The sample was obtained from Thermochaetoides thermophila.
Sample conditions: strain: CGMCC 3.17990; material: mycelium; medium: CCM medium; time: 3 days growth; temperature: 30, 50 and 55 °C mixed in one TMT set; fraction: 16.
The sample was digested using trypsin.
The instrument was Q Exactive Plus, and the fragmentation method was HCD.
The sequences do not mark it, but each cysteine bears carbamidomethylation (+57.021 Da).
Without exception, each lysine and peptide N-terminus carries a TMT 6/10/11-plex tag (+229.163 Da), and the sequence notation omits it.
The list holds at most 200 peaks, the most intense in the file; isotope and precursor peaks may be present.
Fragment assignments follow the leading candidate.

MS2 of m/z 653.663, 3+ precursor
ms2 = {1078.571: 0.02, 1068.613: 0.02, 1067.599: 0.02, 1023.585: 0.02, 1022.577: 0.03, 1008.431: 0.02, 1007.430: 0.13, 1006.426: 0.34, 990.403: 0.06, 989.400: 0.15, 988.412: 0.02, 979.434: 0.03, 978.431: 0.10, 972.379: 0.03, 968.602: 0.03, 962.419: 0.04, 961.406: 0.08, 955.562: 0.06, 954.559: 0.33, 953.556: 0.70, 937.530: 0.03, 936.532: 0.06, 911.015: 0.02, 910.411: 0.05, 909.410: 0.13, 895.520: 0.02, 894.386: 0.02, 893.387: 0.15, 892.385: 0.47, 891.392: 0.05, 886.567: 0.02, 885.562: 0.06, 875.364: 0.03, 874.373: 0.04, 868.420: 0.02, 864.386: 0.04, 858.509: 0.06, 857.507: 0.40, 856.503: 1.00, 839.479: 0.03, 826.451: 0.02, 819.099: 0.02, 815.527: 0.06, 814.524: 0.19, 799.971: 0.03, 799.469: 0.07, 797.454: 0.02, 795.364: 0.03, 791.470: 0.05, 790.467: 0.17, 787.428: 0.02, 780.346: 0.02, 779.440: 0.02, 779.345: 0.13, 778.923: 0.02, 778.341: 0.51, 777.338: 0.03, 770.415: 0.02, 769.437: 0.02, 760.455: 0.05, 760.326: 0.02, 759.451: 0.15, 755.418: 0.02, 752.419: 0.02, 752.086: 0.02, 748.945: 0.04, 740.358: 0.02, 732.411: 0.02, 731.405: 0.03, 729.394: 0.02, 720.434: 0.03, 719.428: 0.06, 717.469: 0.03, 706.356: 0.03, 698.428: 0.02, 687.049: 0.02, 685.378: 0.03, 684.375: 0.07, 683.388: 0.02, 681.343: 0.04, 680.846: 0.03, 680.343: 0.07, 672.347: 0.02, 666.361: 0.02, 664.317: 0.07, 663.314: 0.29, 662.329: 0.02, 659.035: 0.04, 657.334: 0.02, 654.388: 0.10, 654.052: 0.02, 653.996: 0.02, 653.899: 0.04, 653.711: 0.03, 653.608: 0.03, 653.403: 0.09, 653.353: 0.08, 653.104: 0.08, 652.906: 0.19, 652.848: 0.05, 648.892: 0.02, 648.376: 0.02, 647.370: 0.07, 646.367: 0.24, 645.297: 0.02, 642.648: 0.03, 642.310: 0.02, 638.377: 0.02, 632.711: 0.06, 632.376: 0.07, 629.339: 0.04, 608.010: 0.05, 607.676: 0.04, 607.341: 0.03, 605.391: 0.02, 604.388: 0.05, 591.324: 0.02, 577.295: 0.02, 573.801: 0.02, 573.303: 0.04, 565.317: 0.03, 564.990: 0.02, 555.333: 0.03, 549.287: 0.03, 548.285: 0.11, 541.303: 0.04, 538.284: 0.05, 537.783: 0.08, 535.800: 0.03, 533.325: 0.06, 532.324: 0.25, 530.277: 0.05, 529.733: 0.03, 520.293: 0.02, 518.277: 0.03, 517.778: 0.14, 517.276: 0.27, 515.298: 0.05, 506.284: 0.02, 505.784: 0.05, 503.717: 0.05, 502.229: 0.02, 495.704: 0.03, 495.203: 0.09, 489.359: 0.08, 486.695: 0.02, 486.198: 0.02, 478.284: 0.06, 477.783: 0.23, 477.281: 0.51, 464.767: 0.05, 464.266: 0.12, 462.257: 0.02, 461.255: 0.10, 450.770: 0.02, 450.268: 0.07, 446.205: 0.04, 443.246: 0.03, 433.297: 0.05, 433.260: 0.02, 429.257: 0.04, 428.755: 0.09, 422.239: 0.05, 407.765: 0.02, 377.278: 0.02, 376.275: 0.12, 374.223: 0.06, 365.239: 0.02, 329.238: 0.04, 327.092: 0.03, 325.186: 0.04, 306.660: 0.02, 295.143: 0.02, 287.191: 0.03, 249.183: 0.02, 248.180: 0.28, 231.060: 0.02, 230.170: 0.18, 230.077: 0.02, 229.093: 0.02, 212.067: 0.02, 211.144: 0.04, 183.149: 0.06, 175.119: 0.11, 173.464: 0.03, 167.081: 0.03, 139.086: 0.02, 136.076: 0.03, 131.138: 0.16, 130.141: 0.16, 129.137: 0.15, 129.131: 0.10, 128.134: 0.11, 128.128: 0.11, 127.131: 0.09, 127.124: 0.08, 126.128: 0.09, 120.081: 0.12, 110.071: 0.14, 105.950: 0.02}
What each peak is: y1 175.12; y4 532.32; y5 646.37; y6 759.45; y7 856.50; y7++ 428.76; y8 953.56; y8++ 477.28; y9 1067.60; y10++ 591.32; y12++ 706.36; b1 287.19; b2 374.22; b3 461.26; b4 548.29; b5 663.31; b6 778.34; b7 892.39; b8 1006.43; y4-NH3 515.30; y5-NH3 629.34; y7-NH3 839.48; y8-NH3 936.53; b3-H2O 443.25; b4-H2O 530.28; b5-H2O 645.30; b6-H2O 760.33; b7-H2O 874.37; b7-NH3 875.36; b8-H2O 988.41; b8-NH3 989.40; a3 433.26; a4 520.29; a7 864.39; a8 978.43; internal-PI-CO 183.15; internal-PI 211.14; internal-NN 229.09; internal-DN 230.08; internal-DD 231.06; internal-PIN 325.19; internal-NPPI 422.24; internal-PPINPF 666.36; imm F 120.08; intact tag 230.17; tag reporter 126.13; tag reporter 127.12; tag reporter 127.13; tag reporter 128.13; tag reporter 128.13; tag reporter 129.13; tag reporter 129.14; tag reporter 130.14; tag reporter 131.14; y7++ M+1 429.26; b3 M+1 462.26; y8++ M+1 477.78; y8++ M+2 478.28; y4 M+1 533.33; b4 M+1 549.29; y5 M+1 647.37; y5 M+2 648.38; b5 M+1 664.32; y6 M+1 760.46; b6 M+1 779.35; b6 M+2 780.35; y7 M+1 857.51; y7 M+2 858.51; b7 M+1 893.39; b7 M+2 894.39; y8-NH3 M+1 937.53; y8 M+1 954.56; y8 M+2 955.56; a8 M+1 979.43; b8-NH3 M+1 990.40; b8 M+1 1007.43; b8 M+2 1008.43
Potential peptides:
1. GSSSDDNNPPINPFIR	99%
Chemical formula: C81[13C]4H132N23[15N]O29; Bond coverage: 13 of 15; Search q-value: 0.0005; Organism: Chaetomium thermophilum; Order not fixed by the main ion series: P13-I15